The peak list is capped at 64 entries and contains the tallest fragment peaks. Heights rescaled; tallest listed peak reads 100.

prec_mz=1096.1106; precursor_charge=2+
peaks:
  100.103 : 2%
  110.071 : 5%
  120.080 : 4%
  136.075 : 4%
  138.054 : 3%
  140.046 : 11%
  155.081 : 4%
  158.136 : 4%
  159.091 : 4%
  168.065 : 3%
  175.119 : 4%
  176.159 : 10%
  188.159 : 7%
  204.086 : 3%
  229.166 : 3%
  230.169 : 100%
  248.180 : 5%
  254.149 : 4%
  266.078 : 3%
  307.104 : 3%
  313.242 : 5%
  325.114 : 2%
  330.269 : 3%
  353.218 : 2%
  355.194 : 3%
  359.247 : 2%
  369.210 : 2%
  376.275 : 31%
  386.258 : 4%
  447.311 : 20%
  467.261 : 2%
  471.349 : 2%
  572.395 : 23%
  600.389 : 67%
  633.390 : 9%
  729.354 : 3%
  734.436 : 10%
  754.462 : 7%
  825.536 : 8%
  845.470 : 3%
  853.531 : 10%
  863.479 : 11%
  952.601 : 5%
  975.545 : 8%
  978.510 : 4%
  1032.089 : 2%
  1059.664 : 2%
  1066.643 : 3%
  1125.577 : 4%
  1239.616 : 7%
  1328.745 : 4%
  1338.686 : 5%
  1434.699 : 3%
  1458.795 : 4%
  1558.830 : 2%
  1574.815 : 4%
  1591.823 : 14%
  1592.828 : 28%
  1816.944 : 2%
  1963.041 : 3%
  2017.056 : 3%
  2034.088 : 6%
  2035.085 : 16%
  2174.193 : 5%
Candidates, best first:
1. [+42.0106]-SLK[+229.1629]PGVVNFDETWAK[+229.1629], probability 99%
Mass error: -1.1 ppm | Share of listed intensity explained: 67% | Bond coverage: 11 of 14 | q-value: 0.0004 | Taxon: Nematostella vectensis | Order not fixed by the main ion series: S1-K3, P4-G5
Peaks accounted for: {"376.275": "y1", "447.311": "y2", "633.390": "y3", "734.436": "y4", "863.479": "y5", "978.510": "y6", "1125.577": "y7", "1239.616": "y8", "1338.686": "y9", "1591.823": "y12", "600.389": "b3", "754.462": "b5", "853.531": "b6", "952.601": "b7", "1066.643": "b8", "1328.745": "b10", "1558.830": "b12", "359.247": "y1-NH3", "845.470": "y5-H2O", "572.395": "a3", "825.536": "a6", "155.081": "int. PG", "254.149": "int. PGV", "353.218": "int. PGVV", "467.261": "int. PGVVN", "471.349": "int. LK[+229.1629]", "120.080": "immonium F", "159.091": "immonium W", "230.169": "intact tag"}

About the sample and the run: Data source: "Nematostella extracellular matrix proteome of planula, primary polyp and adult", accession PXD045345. Derived from Nematostella vectensis. Recorded for this sample: material: decellularized mesoglea (extracellular matrix). Protein digestion was performed with trypsin. The mass spectrometer was Q Exactive.